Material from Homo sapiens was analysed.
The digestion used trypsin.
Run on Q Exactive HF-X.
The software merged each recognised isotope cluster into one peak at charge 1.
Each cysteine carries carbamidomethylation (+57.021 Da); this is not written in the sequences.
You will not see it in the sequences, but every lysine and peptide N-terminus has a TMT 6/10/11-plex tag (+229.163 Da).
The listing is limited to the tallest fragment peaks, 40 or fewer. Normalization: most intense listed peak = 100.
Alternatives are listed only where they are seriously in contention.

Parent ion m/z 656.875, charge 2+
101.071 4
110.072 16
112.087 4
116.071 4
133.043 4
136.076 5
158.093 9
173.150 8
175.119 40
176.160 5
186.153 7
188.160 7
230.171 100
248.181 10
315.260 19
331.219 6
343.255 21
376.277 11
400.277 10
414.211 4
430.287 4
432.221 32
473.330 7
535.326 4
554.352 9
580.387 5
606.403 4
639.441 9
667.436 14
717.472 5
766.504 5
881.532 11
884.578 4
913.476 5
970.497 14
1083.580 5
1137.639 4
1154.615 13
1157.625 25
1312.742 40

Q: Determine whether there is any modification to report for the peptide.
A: Nope.

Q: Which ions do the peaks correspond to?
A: 175.12 = y1 +R, 432.22 = y3 +QE, 913.48 = y8, 970.50 = y9 +G, 343.26 = b1 +L, 400.28 = b2 +G, 554.35 = b4 +PG, 667.44 = b5 +L, 766.50 = b6 +V, 881.53 = b7 +D, 158.09 = y1-NH3, 414.21 = y3-H2O, 315.26 = a1, 639.44 = a5, 1312.74 = precursor, 101.07 = Imm-Q, 112.09 = Imm-R-NH3, 230.17 = cleaved tag

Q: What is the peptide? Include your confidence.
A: LGPGLVDQER
P(correct): 0.99

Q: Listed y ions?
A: y1, y3, y8 and y9.

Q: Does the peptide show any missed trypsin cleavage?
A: Missed cleavages: none.

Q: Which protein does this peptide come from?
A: Trinucleotide repeat-containing gene 18 protein (TNRC18, O15417), residues 700 to 709.